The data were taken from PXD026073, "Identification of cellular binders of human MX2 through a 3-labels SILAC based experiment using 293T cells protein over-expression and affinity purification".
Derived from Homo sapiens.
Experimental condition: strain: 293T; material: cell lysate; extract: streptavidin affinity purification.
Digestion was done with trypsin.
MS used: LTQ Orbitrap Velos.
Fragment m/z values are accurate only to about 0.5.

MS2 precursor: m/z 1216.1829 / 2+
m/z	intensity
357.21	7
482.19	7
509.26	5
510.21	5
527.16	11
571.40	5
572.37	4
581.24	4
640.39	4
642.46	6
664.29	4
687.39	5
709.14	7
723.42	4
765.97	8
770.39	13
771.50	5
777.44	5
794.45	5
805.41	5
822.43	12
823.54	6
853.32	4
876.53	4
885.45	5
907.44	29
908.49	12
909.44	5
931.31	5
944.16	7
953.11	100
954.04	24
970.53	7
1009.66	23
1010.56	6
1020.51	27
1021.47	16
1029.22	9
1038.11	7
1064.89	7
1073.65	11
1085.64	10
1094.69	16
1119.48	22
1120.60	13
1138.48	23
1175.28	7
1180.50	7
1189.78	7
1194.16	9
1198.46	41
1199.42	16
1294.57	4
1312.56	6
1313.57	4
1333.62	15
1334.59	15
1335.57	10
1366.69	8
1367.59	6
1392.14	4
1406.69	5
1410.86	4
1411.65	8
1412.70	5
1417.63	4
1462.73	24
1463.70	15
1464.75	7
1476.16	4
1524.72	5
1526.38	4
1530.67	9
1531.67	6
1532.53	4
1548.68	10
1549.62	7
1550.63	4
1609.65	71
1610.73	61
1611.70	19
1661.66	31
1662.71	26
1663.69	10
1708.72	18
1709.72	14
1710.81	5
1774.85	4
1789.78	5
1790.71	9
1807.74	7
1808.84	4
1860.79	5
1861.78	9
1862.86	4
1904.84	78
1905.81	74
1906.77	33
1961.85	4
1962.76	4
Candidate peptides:
#1 GVEQLPVVFEDVVLHQATILPK - 99%
Mods: none | Molecular formula: C113H183N27O32 | Backbone bonds with an ion: 17 of 21 | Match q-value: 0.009 | Protein: Fatty acid synthase (FASN, P49327) | Protein positions: 906-927 | Measured neutral mass: 2430.351 Da | Specificity: one end was not made by the enzyme
Labelled peaks: 357.21 = y3+; 509.26 = b5-H2O+; 510.21 = b5-NH3+; 527.16 = b5+; 770.39 = y7+; 771.50 = y7+ isotope; 822.43 = b8+; 823.54 = b8+ isotope; 907.44 = y8+; 908.49 = y8+ isotope; 953.11 = y17++; 1009.66 = y18++; 1020.51 = y9+; 1021.47 = y9+ isotope; 1073.65 = y19++; 1094.69 = b20++; 1119.48 = y10+; 1120.60 = y10+ isotope; 1138.48 = y20++; 1294.57 = b12-H2O+; 1312.56 = b12+; 1313.57 = b12+ isotope; 1333.62 = y12+; 1334.59 = y12+ isotope; 1411.65 = b13+; 1412.70 = b13+ isotope; 1462.73 = y13+; 1463.70 = y13+ isotope; 1524.72 = b14+; 1609.65 = y14+; 1610.73 = y14+ isotope; 1661.66 = b15+; 1662.71 = b15+ isotope; 1708.72 = y15+; 1709.72 = y15+ isotope; 1790.71 = y16-NH3+; 1807.74 = y16+; 1808.84 = y16+ isotope; 1860.79 = b17+; 1904.84 = y17+; 1905.81 = y17+ isotope; 1961.85 = b18+; 1962.76 = b18+ isotope